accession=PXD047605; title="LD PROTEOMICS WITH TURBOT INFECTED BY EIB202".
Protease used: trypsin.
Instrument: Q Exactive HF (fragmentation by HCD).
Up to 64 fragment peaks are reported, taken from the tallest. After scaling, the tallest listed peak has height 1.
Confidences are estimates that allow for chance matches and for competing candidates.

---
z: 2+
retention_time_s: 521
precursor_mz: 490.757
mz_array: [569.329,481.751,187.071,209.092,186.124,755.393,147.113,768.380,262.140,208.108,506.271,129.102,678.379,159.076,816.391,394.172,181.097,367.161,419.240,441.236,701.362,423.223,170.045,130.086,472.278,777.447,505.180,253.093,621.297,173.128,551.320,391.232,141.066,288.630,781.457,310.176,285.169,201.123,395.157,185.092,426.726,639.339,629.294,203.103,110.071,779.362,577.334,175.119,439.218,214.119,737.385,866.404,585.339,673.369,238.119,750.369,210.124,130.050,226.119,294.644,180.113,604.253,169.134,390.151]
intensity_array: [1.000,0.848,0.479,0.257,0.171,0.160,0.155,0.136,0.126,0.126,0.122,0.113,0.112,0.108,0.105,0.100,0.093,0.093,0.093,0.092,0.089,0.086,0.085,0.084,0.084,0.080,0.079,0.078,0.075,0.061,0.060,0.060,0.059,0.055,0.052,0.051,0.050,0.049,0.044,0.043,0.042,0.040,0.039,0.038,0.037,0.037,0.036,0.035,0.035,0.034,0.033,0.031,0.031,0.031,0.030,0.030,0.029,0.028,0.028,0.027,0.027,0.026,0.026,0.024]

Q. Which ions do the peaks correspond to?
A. {"y1+": 147.113, "y2+": 262.140, "y4+": 472.278, "y5+": 569.329, "y5++": 285.169, "y7+": 755.393, "y8++": 426.726, "b2+": 226.119, "y1-H2O+": 129.102, "y1-NH3+": 130.086, "y5-H2O+": 551.320, "y7-H2O+": 737.385, "b2-H2O+": 208.108, "b2-NH3+": 209.092, "b4-H2O+": 394.172, "b4-NH3+": 395.157, "b7-H2O+": 701.362, "b8-H2O+": 816.391, "parent-H2O++": 481.751, "GE-CO internal": 159.076, "GE internal": 187.071, "PPLD internal": 423.223}

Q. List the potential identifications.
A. QPGEPPLDK, probability 0.99

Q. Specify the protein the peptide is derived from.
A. Uncharacterized protein (F2P81_000476, A0A6A4TL87), residues 29 to 37 (other genes whose proteins hold it: 4).

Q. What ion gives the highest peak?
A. The signal at m/z 569.329 corresponds to y5+, namely the last 5 residues (PPLDK), charge 1+.

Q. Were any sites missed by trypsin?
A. No, none.